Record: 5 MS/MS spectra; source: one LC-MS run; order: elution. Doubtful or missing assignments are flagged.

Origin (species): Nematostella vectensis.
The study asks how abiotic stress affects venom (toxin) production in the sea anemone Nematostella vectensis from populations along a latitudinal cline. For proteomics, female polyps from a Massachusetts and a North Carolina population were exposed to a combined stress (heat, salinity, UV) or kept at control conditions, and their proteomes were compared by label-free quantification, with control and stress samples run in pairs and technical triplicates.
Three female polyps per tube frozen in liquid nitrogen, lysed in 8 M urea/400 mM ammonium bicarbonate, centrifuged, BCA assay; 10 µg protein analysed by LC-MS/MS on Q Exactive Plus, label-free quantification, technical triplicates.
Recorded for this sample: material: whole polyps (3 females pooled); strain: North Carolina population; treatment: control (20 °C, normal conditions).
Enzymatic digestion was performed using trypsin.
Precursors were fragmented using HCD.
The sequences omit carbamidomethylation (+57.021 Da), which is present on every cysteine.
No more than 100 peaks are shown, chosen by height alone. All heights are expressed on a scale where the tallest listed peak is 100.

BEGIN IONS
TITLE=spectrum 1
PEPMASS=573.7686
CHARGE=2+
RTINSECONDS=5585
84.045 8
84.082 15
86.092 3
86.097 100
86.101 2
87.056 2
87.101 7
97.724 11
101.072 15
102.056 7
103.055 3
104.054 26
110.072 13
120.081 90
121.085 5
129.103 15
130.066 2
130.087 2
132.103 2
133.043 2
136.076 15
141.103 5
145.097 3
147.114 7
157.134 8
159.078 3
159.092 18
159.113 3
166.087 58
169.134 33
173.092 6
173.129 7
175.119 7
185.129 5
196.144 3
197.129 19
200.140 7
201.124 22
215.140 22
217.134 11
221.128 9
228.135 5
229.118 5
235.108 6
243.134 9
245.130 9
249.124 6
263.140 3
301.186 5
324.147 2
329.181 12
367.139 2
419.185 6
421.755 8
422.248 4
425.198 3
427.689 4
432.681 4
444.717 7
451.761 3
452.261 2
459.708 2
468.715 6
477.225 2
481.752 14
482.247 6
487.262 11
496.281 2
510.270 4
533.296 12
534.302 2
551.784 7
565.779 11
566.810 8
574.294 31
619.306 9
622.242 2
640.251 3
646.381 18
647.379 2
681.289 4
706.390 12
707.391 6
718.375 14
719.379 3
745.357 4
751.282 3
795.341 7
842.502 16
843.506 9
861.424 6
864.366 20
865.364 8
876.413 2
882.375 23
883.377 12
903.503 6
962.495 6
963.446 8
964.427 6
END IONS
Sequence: IEWHDNSVF (probable, 95%)
Intensity explained: 40%
Bonds covered: 4 of 8
Neutral mass: 1145.523 Da
Marked peaks:
- 86.10: imm. L/I
- 120.08: imm. F
- 166.09: y1
- 882.38: b7
- 215.14: a2
- 864.37: b7-H2O
- 159.09: imm. W
- 110.07: imm. H
- 883.38: b7 isotope
- 243.13: b2
- 84.05: imm. E-H2O
- 865.36: b7-H2O isotope
- 87.10: imm. L/I isotope
- 102.06: imm. E
- 795.34: b6
- 121.09: imm. F isotope
- 432.68: b7-H2O 2+
- 87.06: imm. N
- 367.14: int(HDN)

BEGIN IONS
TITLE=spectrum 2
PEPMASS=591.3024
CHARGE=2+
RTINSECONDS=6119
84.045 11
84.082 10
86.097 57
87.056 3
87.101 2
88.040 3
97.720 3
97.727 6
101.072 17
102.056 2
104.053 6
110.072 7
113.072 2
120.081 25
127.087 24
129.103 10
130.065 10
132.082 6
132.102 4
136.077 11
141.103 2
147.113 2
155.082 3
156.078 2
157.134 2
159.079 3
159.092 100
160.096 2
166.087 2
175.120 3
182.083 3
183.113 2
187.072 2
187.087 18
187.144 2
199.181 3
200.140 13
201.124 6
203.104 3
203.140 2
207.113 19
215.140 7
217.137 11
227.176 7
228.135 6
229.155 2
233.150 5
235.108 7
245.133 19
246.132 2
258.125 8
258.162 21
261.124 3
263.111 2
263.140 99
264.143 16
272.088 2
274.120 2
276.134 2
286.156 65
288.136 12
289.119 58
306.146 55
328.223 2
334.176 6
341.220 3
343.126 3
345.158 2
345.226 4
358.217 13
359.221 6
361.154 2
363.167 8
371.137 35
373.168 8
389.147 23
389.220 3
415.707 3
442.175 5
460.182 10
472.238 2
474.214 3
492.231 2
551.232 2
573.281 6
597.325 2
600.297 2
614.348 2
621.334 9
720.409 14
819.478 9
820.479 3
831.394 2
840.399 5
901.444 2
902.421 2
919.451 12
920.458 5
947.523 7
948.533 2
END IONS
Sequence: KEDLNFTAPF (secure, 98%)
Intensity explained: 27%
Bonds covered: 5 of 9
Neutral mass: 1180.590 Da
Marked peaks:
- 263.14: y2
- 86.10: imm. L/I
- 120.08: imm. F
- 264.14: y2 isotope
- 919.45: b8
- 84.05: imm. E-H2O
- 84.08: imm. K-NH3
- 373.17: b3
- 363.17: int(NFT)
- 334.18: y3
- 920.46: b8 isotope
- 87.06: imm. N
- 88.04: imm. D
- 415.71: b7-H2O 2+
- 87.10: imm. L/I isotope
- 166.09: y1
- 600.30: b5
- 901.44: b8-H2O
- 102.06: imm. E
- 902.42: b8-NH3
- 831.39: b7-NH3

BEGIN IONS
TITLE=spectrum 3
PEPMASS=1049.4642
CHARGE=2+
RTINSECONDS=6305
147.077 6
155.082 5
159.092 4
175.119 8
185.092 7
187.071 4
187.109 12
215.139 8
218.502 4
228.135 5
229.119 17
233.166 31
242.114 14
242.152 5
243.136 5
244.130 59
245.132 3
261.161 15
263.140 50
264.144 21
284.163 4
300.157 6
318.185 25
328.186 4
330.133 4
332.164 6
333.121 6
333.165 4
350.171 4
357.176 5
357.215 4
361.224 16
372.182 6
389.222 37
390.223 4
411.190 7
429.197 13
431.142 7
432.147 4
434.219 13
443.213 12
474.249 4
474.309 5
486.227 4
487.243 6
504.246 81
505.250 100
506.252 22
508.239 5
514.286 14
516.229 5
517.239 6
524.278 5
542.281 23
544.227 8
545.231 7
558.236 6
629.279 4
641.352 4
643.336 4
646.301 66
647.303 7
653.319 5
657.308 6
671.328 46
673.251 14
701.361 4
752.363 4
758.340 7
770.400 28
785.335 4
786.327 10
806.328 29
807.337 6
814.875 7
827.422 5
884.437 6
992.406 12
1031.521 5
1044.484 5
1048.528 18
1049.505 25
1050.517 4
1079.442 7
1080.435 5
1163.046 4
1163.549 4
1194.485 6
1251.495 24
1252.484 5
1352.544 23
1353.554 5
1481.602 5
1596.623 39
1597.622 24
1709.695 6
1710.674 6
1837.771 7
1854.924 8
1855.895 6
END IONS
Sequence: FIGAIDETGDSWCPDCVR (secure, 99%)
Intensity explained: 35%
Bonds covered: 14 of 17
Neutral mass: 2096.914 Da
Marked peaks:
- 646.30: y5
- 1596.62: y13
- 389.22: b4
- 233.17: a2
- 806.33: y6
- 318.19: b3
- 1597.62: y13 isotope
- 1251.50: y10
- 1352.54: y11
- 361.22: a4
- 261.16: b2
- 434.22: y3
- 429.20: int(AIDE)
- 992.41: y7
- 175.12: y1
- 1837.77: y16
- 647.30: y5 isotope
- 1079.44: y8
- 1194.49: y9
- 1709.70: y14
- 300.16: int(AID)
- 807.34: y6 isotope
- 1481.60: y12
- 242.15: int(IGA)
- 357.18: int(GAID)
- 1353.55: y11 isotope
- 159.09: imm. W
- 390.22: b4 isotope
- 629.28: y5-NH3

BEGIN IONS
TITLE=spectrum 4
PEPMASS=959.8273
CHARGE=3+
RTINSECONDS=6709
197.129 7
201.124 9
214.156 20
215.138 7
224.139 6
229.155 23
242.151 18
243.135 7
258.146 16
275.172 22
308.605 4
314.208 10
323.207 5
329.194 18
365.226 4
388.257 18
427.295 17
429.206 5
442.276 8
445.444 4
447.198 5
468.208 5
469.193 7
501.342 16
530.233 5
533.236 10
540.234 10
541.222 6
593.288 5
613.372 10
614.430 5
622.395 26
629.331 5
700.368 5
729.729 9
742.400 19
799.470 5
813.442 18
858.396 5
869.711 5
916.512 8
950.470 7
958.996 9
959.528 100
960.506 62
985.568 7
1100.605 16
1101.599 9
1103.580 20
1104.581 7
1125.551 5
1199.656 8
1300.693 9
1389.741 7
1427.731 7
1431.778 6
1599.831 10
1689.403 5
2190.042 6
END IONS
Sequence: QLEDALNEKGEFAMTVDDQQLLIQK at M+1 (probable, 90%)
Intensity explained: 29%
Bonds covered: 10 of 24
Neutral mass: 2876.460 Da (M+1 peak)
Marked peaks:
- 275.17: y2
- 214.16: a2
- 388.26: y3
- 242.15: b2
- 501.34: y4
- 258.15: y2-NH3
- 1100.61: y9
- 540.23: b5-NH3
- 1101.60: y9 isotope
- 1300.69: y11
- 1199.66: y10
- 985.57: y8
- 469.19: b4-NH3
- 1431.78: y12
- 224.14: b2-H2O
- 2190.04: y19-NH3
- 614.43: y5
- 468.21: b4-H2O

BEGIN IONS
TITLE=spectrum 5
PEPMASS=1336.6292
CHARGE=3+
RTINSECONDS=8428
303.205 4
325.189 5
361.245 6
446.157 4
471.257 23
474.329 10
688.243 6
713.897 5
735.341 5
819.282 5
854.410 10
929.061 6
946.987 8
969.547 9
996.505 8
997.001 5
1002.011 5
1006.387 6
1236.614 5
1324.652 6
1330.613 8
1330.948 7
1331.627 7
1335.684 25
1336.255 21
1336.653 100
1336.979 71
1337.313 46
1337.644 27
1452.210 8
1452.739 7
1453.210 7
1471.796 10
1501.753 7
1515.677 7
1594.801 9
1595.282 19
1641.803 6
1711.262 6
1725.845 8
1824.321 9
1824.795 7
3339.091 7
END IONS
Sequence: NADEEEMWVTEKDYFVQSTDYGHDLNTAMILLTK at M+1 (uncertain, 60%) or none of these (uncertain, 40%)
Neutral mass: 4006.866 Da (M+1 peak)
Marked peaks:
- 474.33: y4
- 1594.80: y27 2+
- 1330.61: parent-NH3 3+
- 946.99: y17 2+
- 1452.21: y25 2+
- 1501.75: y26 2+
- 1330.95: parent-NH3 3+ isotope
- 361.25: y3
- 688.24: b6
- 1002.01: y18-H2O 2+
- 819.28: b7
- 713.90: y13 2+